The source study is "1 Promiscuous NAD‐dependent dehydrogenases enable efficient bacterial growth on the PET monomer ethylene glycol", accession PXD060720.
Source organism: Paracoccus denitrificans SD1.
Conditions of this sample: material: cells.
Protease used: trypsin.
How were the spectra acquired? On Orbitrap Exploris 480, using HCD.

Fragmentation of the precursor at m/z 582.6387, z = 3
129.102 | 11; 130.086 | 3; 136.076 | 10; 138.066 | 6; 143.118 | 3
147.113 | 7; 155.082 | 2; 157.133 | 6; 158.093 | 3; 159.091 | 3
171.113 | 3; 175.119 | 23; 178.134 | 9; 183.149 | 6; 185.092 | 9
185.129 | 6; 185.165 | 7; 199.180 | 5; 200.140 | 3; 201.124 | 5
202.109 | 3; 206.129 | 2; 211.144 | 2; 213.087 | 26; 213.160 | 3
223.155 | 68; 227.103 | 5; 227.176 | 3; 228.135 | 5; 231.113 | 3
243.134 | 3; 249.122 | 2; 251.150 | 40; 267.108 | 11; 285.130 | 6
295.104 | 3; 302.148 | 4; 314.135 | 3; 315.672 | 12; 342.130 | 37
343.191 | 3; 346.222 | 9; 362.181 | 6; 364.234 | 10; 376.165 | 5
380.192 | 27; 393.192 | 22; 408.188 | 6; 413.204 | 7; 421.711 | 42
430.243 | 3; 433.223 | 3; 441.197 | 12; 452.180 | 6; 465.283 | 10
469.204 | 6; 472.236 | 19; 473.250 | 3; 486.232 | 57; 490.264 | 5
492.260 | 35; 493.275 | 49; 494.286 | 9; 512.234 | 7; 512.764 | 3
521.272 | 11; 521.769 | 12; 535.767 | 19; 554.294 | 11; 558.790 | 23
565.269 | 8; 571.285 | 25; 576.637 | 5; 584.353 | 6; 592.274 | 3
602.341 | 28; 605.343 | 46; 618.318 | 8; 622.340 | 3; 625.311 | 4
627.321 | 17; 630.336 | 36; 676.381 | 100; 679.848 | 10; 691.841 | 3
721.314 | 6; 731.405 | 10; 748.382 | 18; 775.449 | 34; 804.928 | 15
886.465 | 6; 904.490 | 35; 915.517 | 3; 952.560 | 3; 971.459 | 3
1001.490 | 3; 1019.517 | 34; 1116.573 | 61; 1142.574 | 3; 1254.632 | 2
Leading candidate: HILEHPDEVALVSMR
Estimated confidence: 0.99
Other candidates: n/a
PTMs: none | Error: +0.7 ppm | From protein: Transcriptional regulator, RpiR family (Pden_3797, A1B8L9) | Neutral mass: 1744.894 Da | Residues the ladder does not order: S13-M14
Peak assignments: 676.381 (y6), 223.155 (a2), 1116.573 (y10), 486.232 (b8++), 493.275 (b4), 605.343 (y5), 421.711 (b7++), 251.150 (b2), 342.130 (int(PDE)), 630.336 (b5), 492.260 (y4), 904.490 (y8), 775.449 (y7), 1019.517 (y9), 602.341 (a5), 380.192 (int(LEH)), 213.087 (int(PD)), 571.285 (b10++), 558.790 (y10++), 175.119 (y1), 393.192 (y3), 535.767 (b9++), 748.382 (y13++), 627.321 (y11++), 804.928 (y14++), 315.672 (b5++), 441.197 (int(PDEV)), 267.108 (int(EH)), 465.283 (a4), 364.234 (b3), 185.092 (int(PD-CO)), 346.222 (b3-H2O), 618.318 (y11-H2O++), 185.165 (int(LV-CO)), 512.234 (int(PDEVA)), 157.133 (int(AL-CO)), 185.129 (int(AL)), 362.181 (int(LEH-H2O)), 376.165 (y3-NH3), 576.637 (precursor-H2O+++), 199.180 (int(IL-CO)), 158.093 (y1-NH3), 971.459 (b8), 243.134 (int(LE)), 213.160 (int(LV)), 691.841 (y12++), 143.118 (int(VA-CO)), 227.176 (int(IL)), 171.113 (int(VA))